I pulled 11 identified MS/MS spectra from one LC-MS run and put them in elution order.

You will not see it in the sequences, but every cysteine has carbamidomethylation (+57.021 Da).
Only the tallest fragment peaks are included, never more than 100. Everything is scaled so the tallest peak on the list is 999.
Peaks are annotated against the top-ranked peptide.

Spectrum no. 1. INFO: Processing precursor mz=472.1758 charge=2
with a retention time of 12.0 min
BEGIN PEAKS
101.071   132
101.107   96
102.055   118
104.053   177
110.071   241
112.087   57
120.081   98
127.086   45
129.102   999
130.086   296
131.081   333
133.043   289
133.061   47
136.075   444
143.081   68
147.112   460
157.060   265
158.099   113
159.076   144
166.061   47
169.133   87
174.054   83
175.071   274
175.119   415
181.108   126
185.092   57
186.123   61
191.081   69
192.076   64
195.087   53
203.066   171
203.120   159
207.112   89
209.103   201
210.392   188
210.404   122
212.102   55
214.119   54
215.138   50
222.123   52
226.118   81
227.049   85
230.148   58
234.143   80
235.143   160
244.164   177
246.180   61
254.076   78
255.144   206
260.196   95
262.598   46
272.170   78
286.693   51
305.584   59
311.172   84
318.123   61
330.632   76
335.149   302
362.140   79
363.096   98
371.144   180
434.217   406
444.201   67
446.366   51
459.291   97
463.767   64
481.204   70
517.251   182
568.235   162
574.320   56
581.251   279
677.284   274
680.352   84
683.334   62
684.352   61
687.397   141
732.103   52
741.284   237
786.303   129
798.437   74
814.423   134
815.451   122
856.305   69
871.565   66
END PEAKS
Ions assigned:
175.12 → y1 +R
335.15 → y2 +C
434.22 → y3 +V
581.25 → y4 +M[Oxidation]
741.28 → y5 +C
371.14 → y5(2+)
856.31 → y6 +D
203.07 → b2 +SD
363.10 → b3 +C
318.12 → y2-NH3
517.25 → y4-CH4SO
677.28 → y5-CH4SO
175.07 → a2
104.05 → M immonium
112.09 → R-NH3 immonium
133.04 → C(cam) immonium
Assignment: SDCM[Oxidation]VCR (firm, 99%)
Modifications: oxidation on M4 | Chemical formula: C33H58N12O14S3 | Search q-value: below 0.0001 | Source protein: Uncharacterized protein LOC116287301 (LOC116287301, A0A6P8H2K3) | Position in protein: 172-178

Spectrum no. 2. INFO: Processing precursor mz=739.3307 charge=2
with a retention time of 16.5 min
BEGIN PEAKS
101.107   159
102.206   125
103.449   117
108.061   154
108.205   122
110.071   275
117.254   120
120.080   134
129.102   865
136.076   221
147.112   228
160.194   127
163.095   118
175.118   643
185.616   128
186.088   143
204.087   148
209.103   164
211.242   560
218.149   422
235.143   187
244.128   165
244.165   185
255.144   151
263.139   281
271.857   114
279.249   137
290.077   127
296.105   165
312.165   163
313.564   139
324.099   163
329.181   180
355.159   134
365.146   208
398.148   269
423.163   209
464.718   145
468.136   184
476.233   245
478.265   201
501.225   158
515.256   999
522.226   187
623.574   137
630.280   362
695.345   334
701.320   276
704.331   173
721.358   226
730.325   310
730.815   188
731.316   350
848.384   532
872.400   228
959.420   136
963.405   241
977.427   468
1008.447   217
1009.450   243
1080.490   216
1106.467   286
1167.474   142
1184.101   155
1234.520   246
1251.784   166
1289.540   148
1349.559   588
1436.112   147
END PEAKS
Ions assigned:
175.12 → y1 +R
515.26 → y5
701.32 → y7 +AD
977.43 → y9 +EF
1106.47 → y10 +E
1234.52 → y11 +Q
1349.56 → y12 +D
244.13 → b2 +KD
501.23 → b4 +QE
630.28 → b5 +E
848.38 → b7 +FA
963.41 → b8 +D
959.42 → y9-H2O
355.16 → b3-NH3
101.11 → a1
730.33 → precursor-H2O(2+)
730.82 → precursor-NH3(2+)
120.08 → F immonium
Assignment: KDQEEFADGGPER (firm, 99%)
Modifications: none | Chemical formula: C61H92N18O25 | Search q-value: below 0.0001 | Source protein: RNA helicase (LOC116293930, A0A6P8HNP3) | Position in protein: 11-23

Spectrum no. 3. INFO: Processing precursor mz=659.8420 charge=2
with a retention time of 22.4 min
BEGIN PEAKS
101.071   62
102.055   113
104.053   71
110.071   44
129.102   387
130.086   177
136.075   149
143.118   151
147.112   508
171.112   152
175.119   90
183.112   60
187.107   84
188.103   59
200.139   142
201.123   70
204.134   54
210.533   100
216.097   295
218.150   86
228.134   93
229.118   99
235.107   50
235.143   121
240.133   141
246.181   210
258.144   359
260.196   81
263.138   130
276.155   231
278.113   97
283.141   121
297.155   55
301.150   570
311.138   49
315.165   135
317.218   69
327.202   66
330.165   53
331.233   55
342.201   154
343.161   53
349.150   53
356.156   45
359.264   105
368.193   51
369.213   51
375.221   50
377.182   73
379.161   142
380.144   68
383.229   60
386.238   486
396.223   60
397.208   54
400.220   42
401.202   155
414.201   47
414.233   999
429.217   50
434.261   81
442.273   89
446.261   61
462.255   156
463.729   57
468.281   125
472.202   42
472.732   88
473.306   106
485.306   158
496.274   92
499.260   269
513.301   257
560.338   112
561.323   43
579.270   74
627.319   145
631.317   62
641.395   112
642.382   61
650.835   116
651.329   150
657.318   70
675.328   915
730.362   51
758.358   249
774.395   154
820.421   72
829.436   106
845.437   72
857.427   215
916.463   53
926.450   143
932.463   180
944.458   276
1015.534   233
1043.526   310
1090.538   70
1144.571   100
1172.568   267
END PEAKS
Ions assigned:
147.11 → y1 +K
276.16 → y2 +E
375.22 → y3 +V
462.26 → y4 +S
561.32 → y5 +V
820.42 → y7 +QM
499.26 → b4
627.32 → b5 +Q
758.36 → b6 +M
857.43 → b7 +V
429.22 → b7(2+)
944.46 → b8 +S
472.73 → b8(2+)
1043.53 → b9 +V
1172.57 → b10 +E
129.10 → y1-H2O
130.09 → y1-NH3
258.14 → y2-H2O
1144.57 → y10-H2O
926.45 → b8-H2O
463.73 → b8-H2O(2+)
730.36 → a6
829.44 → a7
916.46 → a8
1015.53 → a9
650.84 → precursor-H2O(2+)
651.33 → precursor-NH3(2+)
343.16 → internal LND
101.07 → Q immonium
102.06 → E immonium
104.05 → M immonium
Assignment: RLNDQMVSVEK (firm, 99%)
Modifications: none | Chemical formula: C54H95N17O19S | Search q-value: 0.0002 | Source protein: glutamate carboxypeptidase II (LOC116287417, A0A6P8HBS9) | Position in protein: 678-688

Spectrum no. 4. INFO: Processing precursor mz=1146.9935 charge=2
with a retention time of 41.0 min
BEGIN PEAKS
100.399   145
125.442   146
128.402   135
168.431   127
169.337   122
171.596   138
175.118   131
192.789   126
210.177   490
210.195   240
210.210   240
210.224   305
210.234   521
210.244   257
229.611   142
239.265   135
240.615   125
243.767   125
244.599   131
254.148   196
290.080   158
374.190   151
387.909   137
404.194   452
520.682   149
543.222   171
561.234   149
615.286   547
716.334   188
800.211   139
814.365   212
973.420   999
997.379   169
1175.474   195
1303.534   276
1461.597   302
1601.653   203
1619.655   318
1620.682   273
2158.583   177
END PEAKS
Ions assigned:
404.19 → y3 +PCK
615.29 → y5 +PN
716.33 → y6 +T
973.42 → y8 +PC
1175.47 → y10 +SD
1303.53 → y12 +GA
1461.60 → y14 +GT
1619.66 → y16 +GT
561.23 → b5
1601.65 → y16-H2O
254.15 → b3-H2O
543.22 → b5-H2O
814.37 → b8-H2O
290.08 → internal CE
Assignment: GTLCELGTGTGASDPCTPNPCK (good, 90%)
Modifications: only the fixed ones | Chemical formula: C91H149N27O36S3 | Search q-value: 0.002 | Source protein: Fibropellin-1-like (LOC116299776, A0A6P8I8G8) | Position in protein: 597-618

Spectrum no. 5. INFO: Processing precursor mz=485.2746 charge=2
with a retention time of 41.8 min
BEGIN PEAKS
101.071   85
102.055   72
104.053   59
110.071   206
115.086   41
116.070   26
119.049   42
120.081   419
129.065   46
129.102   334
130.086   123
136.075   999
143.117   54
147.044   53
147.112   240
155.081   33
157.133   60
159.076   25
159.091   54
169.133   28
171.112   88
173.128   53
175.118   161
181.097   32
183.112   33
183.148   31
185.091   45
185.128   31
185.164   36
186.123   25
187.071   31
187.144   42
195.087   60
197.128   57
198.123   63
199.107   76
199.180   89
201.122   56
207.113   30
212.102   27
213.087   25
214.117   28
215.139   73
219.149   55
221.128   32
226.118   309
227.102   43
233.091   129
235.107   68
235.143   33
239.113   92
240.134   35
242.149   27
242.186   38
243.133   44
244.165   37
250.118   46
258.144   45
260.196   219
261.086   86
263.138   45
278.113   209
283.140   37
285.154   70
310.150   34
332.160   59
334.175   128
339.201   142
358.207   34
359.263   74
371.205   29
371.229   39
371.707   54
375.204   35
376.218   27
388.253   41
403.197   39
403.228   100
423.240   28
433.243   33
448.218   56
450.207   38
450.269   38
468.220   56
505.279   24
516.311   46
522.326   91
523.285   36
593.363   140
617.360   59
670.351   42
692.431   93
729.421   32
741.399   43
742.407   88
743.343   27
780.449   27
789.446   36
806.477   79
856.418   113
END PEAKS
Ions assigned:
147.11 → y1 +K
260.20 → y2 +L
359.26 → y3 +V
522.33 → y4 +Y
593.36 → y5 +A
692.43 → y6 +V
806.48 → y7 +N
278.11 → b2 +YN
448.22 → b4 +VA
129.10 → y1-H2O
130.09 → y1-NH3
242.19 → y2-H2O
789.45 → y7-NH3
261.09 → b2-NH3
250.12 → a2
285.15 → internal NVA
334.18 → internal VAY
433.24 → internal VAYV
136.08 → Y immonium
Assignment: YNVAYVLK (firm, 99%)
Modifications: none | Chemical formula: C47H72N10O12 | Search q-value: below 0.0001 | Source protein: COMM domain-containing protein 5 (LOC116307713, A0A6P8J2S8) | Position in protein: 197-204

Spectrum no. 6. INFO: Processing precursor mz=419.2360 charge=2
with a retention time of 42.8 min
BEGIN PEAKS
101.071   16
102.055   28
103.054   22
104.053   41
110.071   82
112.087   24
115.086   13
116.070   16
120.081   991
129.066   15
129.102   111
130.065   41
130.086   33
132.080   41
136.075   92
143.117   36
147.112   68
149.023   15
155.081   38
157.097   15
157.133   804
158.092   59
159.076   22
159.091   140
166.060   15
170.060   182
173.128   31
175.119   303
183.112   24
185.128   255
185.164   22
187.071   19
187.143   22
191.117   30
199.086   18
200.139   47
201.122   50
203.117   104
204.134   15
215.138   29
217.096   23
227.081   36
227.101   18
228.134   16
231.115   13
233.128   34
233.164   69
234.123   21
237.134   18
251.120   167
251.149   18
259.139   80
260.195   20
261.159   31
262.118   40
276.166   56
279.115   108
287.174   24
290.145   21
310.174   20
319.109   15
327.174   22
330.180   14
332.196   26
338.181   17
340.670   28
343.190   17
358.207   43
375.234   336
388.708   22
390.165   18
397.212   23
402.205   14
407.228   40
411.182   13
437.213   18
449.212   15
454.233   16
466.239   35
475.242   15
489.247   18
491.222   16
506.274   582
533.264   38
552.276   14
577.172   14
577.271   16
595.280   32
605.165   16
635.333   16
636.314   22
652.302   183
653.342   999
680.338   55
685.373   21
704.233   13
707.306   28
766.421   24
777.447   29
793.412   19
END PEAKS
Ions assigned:
175.12 → y1 +R
276.17 → y2 +T
375.23 → y3 +V
506.27 → y4 +M
653.34 → y5 +F
327.17 → y5(2+)
766.42 → y6 +L
185.13 → b2 +AL
332.20 → b3 +F
158.09 → y1-NH3
259.14 → y2-NH3
358.21 → y3-NH3
489.25 → y4-NH3
635.33 → y5-H2O
636.31 → y5-NH3
157.13 → a2
173.13 → internal VT-CO
183.11 → internal VT-H2O
201.12 → internal VT
231.12 → internal MV
233.16 → internal LF-CO
251.12 → internal FM-CO
261.16 → internal LF
279.12 → internal FM
104.05 → M immonium
112.09 → R-NH3 immonium
120.08 → F immonium
Assignment: ALFMVTR (firm, 99%)
Modifications: none | Chemical formula: C38H64N10O9S | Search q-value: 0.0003 | Source protein: Rap1 GTPase-GDP dissociation stimulator 1-like isoform X1 (LOC116288099, A0A6P8HDP8) | Position in protein: 613-619

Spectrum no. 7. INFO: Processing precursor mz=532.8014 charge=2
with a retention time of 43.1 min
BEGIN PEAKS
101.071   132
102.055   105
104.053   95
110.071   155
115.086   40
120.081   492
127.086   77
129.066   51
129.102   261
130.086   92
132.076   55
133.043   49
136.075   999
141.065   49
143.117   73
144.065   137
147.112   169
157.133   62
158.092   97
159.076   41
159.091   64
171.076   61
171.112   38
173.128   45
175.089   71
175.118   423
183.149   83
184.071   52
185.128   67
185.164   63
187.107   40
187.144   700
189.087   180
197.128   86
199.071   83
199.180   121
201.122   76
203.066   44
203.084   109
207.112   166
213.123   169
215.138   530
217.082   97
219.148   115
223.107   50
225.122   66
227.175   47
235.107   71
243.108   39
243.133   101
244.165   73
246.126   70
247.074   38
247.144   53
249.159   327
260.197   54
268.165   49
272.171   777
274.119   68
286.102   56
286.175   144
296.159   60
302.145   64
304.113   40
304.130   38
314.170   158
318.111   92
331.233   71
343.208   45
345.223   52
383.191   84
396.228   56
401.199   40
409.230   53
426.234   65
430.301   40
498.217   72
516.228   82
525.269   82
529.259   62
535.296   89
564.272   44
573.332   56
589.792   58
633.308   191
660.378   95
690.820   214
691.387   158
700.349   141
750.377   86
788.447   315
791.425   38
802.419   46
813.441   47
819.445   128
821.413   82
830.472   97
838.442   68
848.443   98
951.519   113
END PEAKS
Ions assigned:
147.11 → y1 +K
260.20 → y2 +L
331.23 → y3 +A
430.30 → y4 +V
788.45 → y8
951.52 → y9 +Y
129.10 → y1-H2O
130.09 → y1-NH3
249.16 → a2
136.08 → Y immonium
Assignment: LYGSDVVALK (firm, 99%)
Modifications: none | Chemical formula: C49H81N11O15 | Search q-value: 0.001 | Source protein: Uncharacterized protein LOC116298316 (LOC116298316, A0A6P8I3Y0) | Position in protein: 262-271

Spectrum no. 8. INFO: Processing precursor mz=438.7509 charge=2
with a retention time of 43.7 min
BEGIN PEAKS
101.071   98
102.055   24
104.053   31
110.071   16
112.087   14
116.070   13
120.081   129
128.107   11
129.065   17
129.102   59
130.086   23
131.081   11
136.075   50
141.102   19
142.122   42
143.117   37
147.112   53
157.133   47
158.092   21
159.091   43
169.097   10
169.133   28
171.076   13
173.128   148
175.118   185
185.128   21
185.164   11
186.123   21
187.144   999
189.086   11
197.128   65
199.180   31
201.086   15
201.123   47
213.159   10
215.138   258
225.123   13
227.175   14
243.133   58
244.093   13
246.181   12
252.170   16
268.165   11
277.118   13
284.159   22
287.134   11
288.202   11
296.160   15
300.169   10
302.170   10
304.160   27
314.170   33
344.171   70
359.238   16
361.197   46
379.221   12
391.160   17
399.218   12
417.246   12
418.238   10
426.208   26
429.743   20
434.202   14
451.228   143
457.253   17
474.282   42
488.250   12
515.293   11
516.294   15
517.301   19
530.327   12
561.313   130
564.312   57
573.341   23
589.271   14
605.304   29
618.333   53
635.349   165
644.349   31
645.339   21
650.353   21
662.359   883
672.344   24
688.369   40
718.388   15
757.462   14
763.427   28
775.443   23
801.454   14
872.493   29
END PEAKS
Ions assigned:
175.12 → y1 +R
361.20 → y2 +W
474.28 → y3 +L
561.31 → y4 +S
662.36 → y5 +T
775.44 → y6 +I
215.14 → b2 +TI
158.09 → y1-NH3
344.17 → y2-NH3
457.25 → y3-NH3
644.35 → y5-H2O
645.34 → y5-NH3
379.22 → y6-H2O(2+)
197.13 → b2-H2O
187.14 → a2
429.74 → precursor-H2O(2+)
171.08 → internal TS-H2O
173.13 → internal SL-CO
189.09 → internal TS
201.12 → internal SL
284.16 → internal ITS-H2O
300.17 → internal LW
302.17 → internal ITS
488.25 → internal TSLW
112.09 → R-NH3 immonium
159.09 → W immonium
Assignment: TITSLWR (firm, 99%)
Modifications: none | Chemical formula: C40H65N11O11 | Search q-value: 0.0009 | Source protein: methylmalonate-semialdehyde dehydrogenase (CoA acylating) (LOC116297478, A0A6P8IA40) | Position in protein: 501-507

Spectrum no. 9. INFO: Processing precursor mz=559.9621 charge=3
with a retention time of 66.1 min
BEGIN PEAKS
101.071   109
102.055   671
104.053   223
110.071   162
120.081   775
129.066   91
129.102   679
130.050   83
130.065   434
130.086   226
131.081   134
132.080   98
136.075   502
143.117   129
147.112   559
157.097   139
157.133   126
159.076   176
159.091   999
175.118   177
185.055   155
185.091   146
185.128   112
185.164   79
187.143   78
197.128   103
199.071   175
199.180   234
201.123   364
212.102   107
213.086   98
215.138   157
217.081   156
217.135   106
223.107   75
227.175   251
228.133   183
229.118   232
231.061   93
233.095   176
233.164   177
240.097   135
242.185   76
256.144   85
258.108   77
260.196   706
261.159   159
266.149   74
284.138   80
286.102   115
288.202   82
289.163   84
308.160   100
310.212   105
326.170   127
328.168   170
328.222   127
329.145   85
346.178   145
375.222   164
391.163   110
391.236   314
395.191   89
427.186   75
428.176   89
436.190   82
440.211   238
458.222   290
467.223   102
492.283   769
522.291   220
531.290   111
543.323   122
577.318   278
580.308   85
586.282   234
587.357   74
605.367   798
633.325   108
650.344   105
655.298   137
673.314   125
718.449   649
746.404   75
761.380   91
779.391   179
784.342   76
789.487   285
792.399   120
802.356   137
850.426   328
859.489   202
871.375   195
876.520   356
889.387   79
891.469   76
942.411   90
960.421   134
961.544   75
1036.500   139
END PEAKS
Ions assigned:
147.11 → y1 +K
260.20 → y2 +L
391.24 → y3 +M
492.28 → y4 +T
605.37 → y5 +L
718.45 → y6 +L
789.49 → y7 +A
876.52 → y8 +S
231.06 → b2 +DD
458.22 → b4 +KV
586.28 → b6 +GA
673.31 → b7 +S
802.36 → b8 +E
889.39 → b9 +S
960.42 → b10 +A
129.10 → y1-H2O
130.09 → y1-NH3
242.19 → y2-H2O
587.36 → y5-H2O
859.49 → y8-NH3
440.21 → b4-H2O
655.30 → b7-H2O
784.34 → b8-H2O
871.38 → b9-H2O
436.19 → b9-H2O(2+)
942.41 → b10-H2O
228.13 → internal VGA
310.21 → internal LLT-H2O
328.17 → internal LTM-H2O
328.22 → internal LLT
346.18 → internal LTM
102.06 → E immonium
104.05 → M immonium
Assignment: DDKVGASESALLTMLK (firm, 99%)
Modifications: none | Chemical formula: C71H124N18O26S | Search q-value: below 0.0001 | Source protein: 60S acidic ribosomal protein P0 (LOC116299765, A0A6P8IEL0) | Position in protein: 164-179

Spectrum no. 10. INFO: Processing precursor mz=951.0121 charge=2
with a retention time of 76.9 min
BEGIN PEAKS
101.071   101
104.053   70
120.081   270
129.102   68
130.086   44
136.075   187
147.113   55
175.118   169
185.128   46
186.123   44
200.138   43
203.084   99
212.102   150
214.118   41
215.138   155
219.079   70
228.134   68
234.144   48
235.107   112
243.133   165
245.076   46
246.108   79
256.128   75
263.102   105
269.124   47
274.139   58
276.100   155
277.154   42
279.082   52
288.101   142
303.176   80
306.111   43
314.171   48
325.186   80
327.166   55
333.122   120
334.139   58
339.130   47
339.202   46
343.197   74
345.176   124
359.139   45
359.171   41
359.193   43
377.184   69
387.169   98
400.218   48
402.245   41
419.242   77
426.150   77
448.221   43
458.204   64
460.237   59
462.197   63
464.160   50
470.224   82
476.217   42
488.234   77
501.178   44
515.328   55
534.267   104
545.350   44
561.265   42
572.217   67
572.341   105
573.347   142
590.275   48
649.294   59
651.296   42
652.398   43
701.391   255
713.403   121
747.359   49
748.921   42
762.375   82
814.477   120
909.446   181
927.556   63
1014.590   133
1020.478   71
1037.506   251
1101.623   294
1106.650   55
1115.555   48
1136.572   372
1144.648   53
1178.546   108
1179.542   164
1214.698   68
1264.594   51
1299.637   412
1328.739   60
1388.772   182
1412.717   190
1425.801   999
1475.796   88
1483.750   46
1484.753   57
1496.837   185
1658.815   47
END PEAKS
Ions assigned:
175.12 → y1 +R
303.18 → y3 +GA
402.25 → y4 +V
515.33 → y5 +L
701.39 → y7 +GE
814.48 → y8 +I
927.56 → y9 +L
1014.59 → y10 +S
1101.62 → y11 +S
1214.70 → y12 +L
1328.74 → y13 +N
1425.80 → y14 +P
713.40 → y14(2+)
1496.84 → y15 +A
748.92 → y15(2+)
219.08 → b2 +MS
306.11 → b3 +S
476.22 → b5 +VA
288.10 → b3-H2O
387.17 → b4-H2O
458.20 → b5-H2O
448.22 → a5
228.13 → internal VGA
256.13 → internal SSV-H2O
274.14 → internal SSV
325.19 → internal PNL
345.18 → internal SSVA
104.05 → M immonium
Assignment: MSSVAPNLSSLIGELVGAR (firm, 99%)
Modifications: none | Chemical formula: C81H141N23O27S | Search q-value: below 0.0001 | Source protein: Nucleolar protein 56 (LOC116298072, A0A6P8IAM0) | Position in protein: 290-308
Likely also present: DFAQVLASQMTLFSEPGNYGNDNLSK/3 at m/z 949.45, with y1 147.11, y2 234.14, b2 263.10, b3 334.14, b4 462.20, b5 561.27, y7 747.36, y11 1178.55

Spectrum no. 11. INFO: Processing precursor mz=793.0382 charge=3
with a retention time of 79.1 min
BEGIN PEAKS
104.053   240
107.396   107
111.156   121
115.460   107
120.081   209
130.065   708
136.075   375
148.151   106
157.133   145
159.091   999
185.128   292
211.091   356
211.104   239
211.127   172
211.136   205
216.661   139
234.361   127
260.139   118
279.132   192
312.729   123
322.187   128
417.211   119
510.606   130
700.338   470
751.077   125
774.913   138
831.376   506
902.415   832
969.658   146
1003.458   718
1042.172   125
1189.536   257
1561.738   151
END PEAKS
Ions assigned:
322.19 → y2 +FR
700.34 → y5 +NTY
831.38 → y6 +M
902.42 → y7 +A
1003.46 → y8 +T
1189.54 → y9 +W
185.13 → b2 +IA
157.13 → a2
104.05 → M immonium
120.08 → F immonium
136.08 → Y immonium
159.09 → W immonium
Assignment: IAVGIDNESGMTWTAMNTYFR (good, 90%)
Modifications: none | Chemical formula: C104H157N27O33S2 | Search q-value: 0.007 | Source protein: Cytolysin tenebrosin-B (P30834) | Position in protein: 68-88

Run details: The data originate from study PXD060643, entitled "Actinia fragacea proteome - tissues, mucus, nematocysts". Organism of origin: Actinia fragacea. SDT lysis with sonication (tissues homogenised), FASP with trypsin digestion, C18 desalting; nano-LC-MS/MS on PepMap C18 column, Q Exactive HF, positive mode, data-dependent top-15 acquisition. Sample details: material: nematocysts; extract: SDT buffer protein extract, trypsin digest. The digestion used trypsin. Instrument = Q Exactive HF.